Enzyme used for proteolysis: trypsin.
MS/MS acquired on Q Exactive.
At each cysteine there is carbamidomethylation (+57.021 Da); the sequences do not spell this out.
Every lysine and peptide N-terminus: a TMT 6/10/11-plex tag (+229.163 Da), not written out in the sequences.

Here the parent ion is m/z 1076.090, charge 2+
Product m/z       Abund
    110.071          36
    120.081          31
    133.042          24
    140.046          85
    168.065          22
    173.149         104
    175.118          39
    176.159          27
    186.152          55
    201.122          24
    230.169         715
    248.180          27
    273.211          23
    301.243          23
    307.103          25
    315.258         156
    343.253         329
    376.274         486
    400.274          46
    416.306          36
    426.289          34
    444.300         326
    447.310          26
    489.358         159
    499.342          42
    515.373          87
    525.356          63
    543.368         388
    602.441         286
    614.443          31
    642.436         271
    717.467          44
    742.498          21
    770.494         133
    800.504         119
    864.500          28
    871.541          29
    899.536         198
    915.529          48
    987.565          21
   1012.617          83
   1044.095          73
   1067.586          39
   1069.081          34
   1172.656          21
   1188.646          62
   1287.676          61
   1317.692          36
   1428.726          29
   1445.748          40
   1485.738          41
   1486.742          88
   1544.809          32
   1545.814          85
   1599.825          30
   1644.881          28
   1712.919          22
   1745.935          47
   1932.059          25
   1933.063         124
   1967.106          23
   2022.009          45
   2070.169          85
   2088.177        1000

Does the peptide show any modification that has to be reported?
Yes, as follows: oxidation on M10.

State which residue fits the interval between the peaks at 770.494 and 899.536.
The match is glutamate (E): gap 129.042, residue mass 129.043.

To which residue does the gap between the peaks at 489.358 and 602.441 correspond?
The match is leucine or isoleucine (L/I): gap 113.083, residue mass 113.084.

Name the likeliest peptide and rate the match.
- LTVVQELCDM(+15.99)DLLK (99%)

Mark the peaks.
133.04 (immonium C(cam)), 201.12 (int. TV), 230.17 (cleaved tag), 315.26 (a1), 343.25 (b1), 376.27 (y1), 416.31 (a2), 426.29 (b2-H2O), 444.30 (b2), 489.36 (y2), 515.37 (a3), 525.36 (b3-H2O), 543.37 (b3), 602.44 (y3), 614.44 (a4), 642.44 (b4), 717.47 (y4), 742.50 (a5), 770.49 (b5), 800.50 (y5-CH4SO), 864.50 (y5), 871.54 (a6), 899.54 (b6), 915.53 (y6-CH4SO), 1012.62 (b7), 1044.10 (parent-CH4SO 2+), 1172.66 (b8), 1188.65 (y8-CH4SO), 1287.68 (b9), 1317.69 (y9-CH4SO), 1445.75 (y10-CH4SO), 1485.74 (b11-CH4SO), 1544.81 (y11-CH4SO)

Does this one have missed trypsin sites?
None were missed.

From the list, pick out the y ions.
y1, y2, y3, y4 and y5.

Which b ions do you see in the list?
b1, b2, b3, b4, b5, b6, b7, b8 and b9.